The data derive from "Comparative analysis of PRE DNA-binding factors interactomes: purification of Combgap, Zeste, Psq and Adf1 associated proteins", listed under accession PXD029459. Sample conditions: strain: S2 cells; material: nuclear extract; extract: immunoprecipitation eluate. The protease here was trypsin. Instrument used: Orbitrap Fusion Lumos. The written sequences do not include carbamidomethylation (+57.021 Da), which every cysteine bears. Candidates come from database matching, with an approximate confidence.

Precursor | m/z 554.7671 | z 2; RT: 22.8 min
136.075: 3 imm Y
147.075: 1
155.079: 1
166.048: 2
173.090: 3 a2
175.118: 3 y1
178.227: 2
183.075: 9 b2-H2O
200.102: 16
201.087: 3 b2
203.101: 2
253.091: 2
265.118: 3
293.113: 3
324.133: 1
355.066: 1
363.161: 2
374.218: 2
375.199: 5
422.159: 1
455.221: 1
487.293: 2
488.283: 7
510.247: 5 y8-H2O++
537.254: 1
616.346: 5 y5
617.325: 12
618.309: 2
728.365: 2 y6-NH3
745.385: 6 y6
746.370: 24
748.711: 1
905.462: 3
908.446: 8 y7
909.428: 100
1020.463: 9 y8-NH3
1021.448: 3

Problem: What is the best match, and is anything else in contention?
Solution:
  AEYEAELQR (confidence 98%)

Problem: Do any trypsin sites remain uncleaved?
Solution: None were missed.

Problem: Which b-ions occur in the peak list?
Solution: b2.